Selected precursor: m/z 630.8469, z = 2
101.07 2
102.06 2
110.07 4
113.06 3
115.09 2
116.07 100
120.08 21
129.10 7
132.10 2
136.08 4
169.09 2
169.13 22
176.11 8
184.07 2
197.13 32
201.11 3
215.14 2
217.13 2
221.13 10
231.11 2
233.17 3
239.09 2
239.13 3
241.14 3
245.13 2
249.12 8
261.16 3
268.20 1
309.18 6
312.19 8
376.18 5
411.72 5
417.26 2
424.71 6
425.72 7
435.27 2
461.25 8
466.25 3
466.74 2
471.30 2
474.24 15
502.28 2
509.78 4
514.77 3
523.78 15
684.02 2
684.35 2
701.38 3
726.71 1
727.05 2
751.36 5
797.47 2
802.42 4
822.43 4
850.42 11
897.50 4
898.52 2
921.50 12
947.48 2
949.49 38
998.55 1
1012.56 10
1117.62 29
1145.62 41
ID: FTNTMRVVPVP
How sure: confident
Molecular formula: C57H93N15O15S; Intensity explained: 71%; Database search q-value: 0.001; Protein match: Pyruvate kinase PKM (Pkm, P52480)
Assigned peaks:
101.07 2 unknown
102.06 2 unknown
110.07 4 unknown
113.06 3 unknown
115.09 2 unknown
116.07 100 y1
120.08 21 Imm-F
129.10 7 unknown
132.10 2 unknown
136.08 4 unknown
169.09 2 unknown
169.13 22 unknown
176.11 8 unknown
184.07 2 unknown
197.13 32 y2-H2O
201.11 3 unknown
215.14 2 y2
217.13 2 unknown
221.13 10 a2
231.11 2 b2-H2O
233.17 3 unknown
239.09 2 unknown
239.13 3 unknown
241.14 3 unknown
245.13 2 unknown
249.12 8 b2
261.16 3 unknown
268.20 1 unknown
309.18 6 unknown
312.19 8 y3
376.18 5 b6++
411.72 5 unknown
417.26 2 unknown
424.71 6 unknown
425.72 7 b7++
435.27 2 unknown
461.25 8 unknown
466.25 3 b8-H2O++
466.74 2 b8-NH3++
471.30 2 unknown
474.24 15 unknown
502.28 2 unknown
509.78 4 unknown
514.77 3 b9-H2O++
523.78 15 b9++
684.02 2 unknown
684.35 2 unknown
701.38 3 unknown
726.71 1 unknown
727.05 2 unknown
751.36 5 b6
797.47 2 y7
802.42 4 unknown
822.43 4 a7
850.42 11 b7
897.50 4 unknown
898.52 2 y8
921.50 12 a8
947.48 2 unknown
949.49 38 b8
998.55 1 unknown
1012.56 10 y9
1117.62 29 a10
1145.62 41 b10

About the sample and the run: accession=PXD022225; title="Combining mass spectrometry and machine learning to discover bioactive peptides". The sample was obtained from Mus musculus. Peptidome map of seven metabolically active mouse tissues (liver, muscle, ileum, brain, pancreas, epididymal and subcutaneous fat) from four diabetes-research mouse groups: leptin receptor-deficient db/db versus db/+ on C57BL/KS, and C57BL/6J on low-fat versus high-fat diet, with 12 animals per group. The data were used to train a machine learning model that ranks candidate bioactive peptides, some of which were then tested for function. Experimental condition: material: brain; strain: C57BL/KS; genotype: Lepr db/+; health: lean control; time: age 15 weeks. No protease step here; the peptides were measured undigested. Fragmentation used: HCD.